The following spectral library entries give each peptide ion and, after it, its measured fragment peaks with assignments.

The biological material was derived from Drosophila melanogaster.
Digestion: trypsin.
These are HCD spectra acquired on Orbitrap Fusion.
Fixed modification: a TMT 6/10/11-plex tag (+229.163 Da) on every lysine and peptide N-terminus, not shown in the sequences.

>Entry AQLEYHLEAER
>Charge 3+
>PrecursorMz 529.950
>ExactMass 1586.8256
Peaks
136.076 0.38 imm. Y
158.092 0.07 y1-NH3
166.061 0.03
173.092 0.03 internal EA-CO
175.119 0.32 y1
201.087 0.04 internal EA
215.138 0.03 internal LE-CO
223.155 0.09 internal HL-CO
230.170 0.14 whole tag
231.061 0.02
243.134 0.07 internal LE
251.150 0.09 internal HL
269.124 0.06
273.134 0.07 internal YH-CO
273.212 0.05 a1
284.103 0.04
287.135 0.06 y2-NH3
301.129 0.11 internal YH
301.207 0.19 b1
304.161 0.03 y2
314.171 0.03 internal LEA
318.234 0.05
340.161 0.03
345.224 0.03
358.172 0.06 y3-NH3
362.182 0.03
375.199 0.24 y3
376.276 0.04
377.696 0.17 y6++
401.271 0.07 a2
414.213 0.03 internal YHL
414.291 0.03
429.266 0.63 b2
445.261 0.03
472.264 0.04
472.765 0.04
473.328 0.06
486.231 0.07 y4-H2O
486.261 0.07 b6++
486.762 0.08 b6++ M+1
487.214 0.03 y4-NH3
504.241 0.46 y4
504.334 0.04
508.995 0.04
514.355 0.15 a3
526.829 0.03
542.350 0.44 b3
544.329 0.11
600.298 0.03 y5-NH3
607.826 0.04
617.325 0.79 y5
643.398 0.31 a4
671.393 1.00 b4
714.435 0.14
716.367 0.03
746.352 0.03
754.384 0.24 y6
806.462 0.15 a5
834.456 0.39 b5
917.448 0.10 y7
918.451 0.11 y7 M+1
1046.491 0.04 y8
1047.494 0.05
1160.578 0.03
Reliability: 0.99

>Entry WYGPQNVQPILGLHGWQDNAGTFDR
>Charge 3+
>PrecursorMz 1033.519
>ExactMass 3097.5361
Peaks
175.119 0.38 y1
176.159 0.05
183.149 0.24 internal PI-CO
186.123 0.07
195.087 0.12 internal HG
211.144 0.16 internal PI
226.118 0.16 internal PQ
230.170 0.59 whole tag
283.140 0.05 internal GPQ
290.161 0.05
308.171 0.08 internal GLH
323.134 0.07
324.228 0.06 internal PIL
339.202 0.05 internal QPI
340.161 0.12 internal PQN
367.196 0.05
375.710 0.10
376.275 0.10
381.249 0.10 internal PILG
388.254 0.13 a1
416.249 0.40 b1
431.226 0.10
465.737 0.05
466.337 0.05
479.733 0.06
488.247 0.29
496.251 0.05
537.781 0.22
551.317 0.09 a2
579.312 0.47 b2
595.283 0.13 y5
603.396 0.05
624.251 0.05
636.333 1.00 b3
650.337 0.06
666.320 0.11 y6
702.307 0.11 y12++
702.808 0.11 y12++ M+1
750.412 0.06
763.335 0.09 y7-NH3
780.362 0.73 y7
833.449 0.10 a5
861.445 0.51 b5
895.389 0.16 y8
947.491 0.14 a6
958.459 0.06 b6-NH3
975.487 0.90 b6
1006.420 0.06 y9-NH3
1023.447 0.18 y9
1046.561 0.13 a7
1074.555 0.48 b7
1091.581 0.07
1174.617 0.12 a8
1185.589 0.07 b8-NH3
1202.613 0.58 b8
1209.526 0.22 y10
1229.495 0.06
1249.526 0.05 y11-NH3
1266.547 0.77 y11
1403.605 0.30 y12
1573.711 0.22 y14
1582.857 0.05 b12
1686.797 0.11 y15
1896.930 0.14 y17
Reliability: 0.99